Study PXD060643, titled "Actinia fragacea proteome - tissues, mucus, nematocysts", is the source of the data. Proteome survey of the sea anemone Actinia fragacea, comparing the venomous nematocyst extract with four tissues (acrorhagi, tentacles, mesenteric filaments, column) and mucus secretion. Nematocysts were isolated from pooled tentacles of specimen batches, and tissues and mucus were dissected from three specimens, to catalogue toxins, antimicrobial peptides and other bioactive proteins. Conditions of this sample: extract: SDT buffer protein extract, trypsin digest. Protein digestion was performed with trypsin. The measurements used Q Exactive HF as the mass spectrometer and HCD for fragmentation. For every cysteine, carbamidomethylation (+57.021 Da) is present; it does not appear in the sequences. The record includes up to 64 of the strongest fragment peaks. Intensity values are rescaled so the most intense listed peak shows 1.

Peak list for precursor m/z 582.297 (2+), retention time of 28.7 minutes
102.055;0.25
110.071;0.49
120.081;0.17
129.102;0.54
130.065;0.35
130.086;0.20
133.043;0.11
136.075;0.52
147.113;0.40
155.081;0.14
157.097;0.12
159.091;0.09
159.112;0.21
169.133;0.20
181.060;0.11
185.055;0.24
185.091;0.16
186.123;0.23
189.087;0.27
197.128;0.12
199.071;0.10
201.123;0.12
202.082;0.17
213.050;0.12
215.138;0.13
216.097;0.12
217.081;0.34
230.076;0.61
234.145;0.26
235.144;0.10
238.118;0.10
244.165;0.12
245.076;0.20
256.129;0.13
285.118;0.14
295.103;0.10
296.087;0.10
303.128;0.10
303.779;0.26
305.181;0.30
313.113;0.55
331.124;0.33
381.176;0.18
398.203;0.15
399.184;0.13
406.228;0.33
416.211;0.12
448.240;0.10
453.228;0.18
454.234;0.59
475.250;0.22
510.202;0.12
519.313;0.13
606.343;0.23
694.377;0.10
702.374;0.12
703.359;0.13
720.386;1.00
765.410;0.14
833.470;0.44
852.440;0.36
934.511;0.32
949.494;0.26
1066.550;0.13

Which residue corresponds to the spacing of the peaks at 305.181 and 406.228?
The interval measures 101.047 and matches threonine (T), residue mass 101.048.

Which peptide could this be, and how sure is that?
DNTINSLTASK (almost certain)

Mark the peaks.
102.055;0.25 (?)
110.071;0.49 (?)
120.081;0.17 (?)
129.102;0.54 (y1-H2O)
130.065;0.35 (?)
130.086;0.20 (y1-NH3)
133.043;0.11 (?)
136.075;0.52 (?)
147.113;0.40 (y1)
155.081;0.14 (?)
157.097;0.12 (?)
159.091;0.09 (?)
159.112;0.21 (?)
169.133;0.20 (?)
181.060;0.11 (?)
185.055;0.24 (?)
185.091;0.16 (?)
186.123;0.23 (?)
189.087;0.27 (?)
197.128;0.12 (?)
199.071;0.10 (?)
201.123;0.12 (?)
202.082;0.17 (a2)
213.050;0.12 (b2-NH3)
215.138;0.13 (?)
216.097;0.12 (?)
217.081;0.34 (?)
230.076;0.61 (b2)
234.145;0.26 (y2)
235.144;0.10 (?)
238.118;0.10 (?)
244.165;0.12 (?)
245.076;0.20 (?)
256.129;0.13 (?)
285.118;0.14 (?)
295.103;0.10 (?)
296.087;0.10 (?)
303.128;0.10 (a3)
303.779;0.26 (?)
305.181;0.30 (y3)
313.113;0.55 (b3-H2O)
331.124;0.33 (b3)
381.176;0.18 (?)
398.203;0.15 (?)
399.184;0.13 (?)
406.228;0.33 (y4)
416.211;0.12 (internal-TINS)
448.240;0.10 (?)
453.228;0.18 (?)
454.234;0.59 (?)
475.250;0.22 (?)
510.202;0.12 (?)
519.313;0.13 (y5)
606.343;0.23 (y6)
694.377;0.10 (?)
702.374;0.12 (y7-H2O)
703.359;0.13 (y7-NH3)
720.386;1.00 (y7)
765.410;0.14 (?)
833.470;0.44 (y8)
852.440;0.36 (?)
934.511;0.32 (y9)
949.494;0.26 (?)
1066.550;0.13 (?)

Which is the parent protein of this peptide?
Major antigen-like (LOC116302485, A0A6P8ILG1, Actinia tenebrosa), residues 1374 to 1384.

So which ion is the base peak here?
m/z: 720.386 | Ion: y7 | Description: the last 7 residues (NSLTASK), charge 1+

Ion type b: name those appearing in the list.
b2 and b3.

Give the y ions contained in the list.
y1, y2, y3, y4, y5, y6, y7, y8 and y9.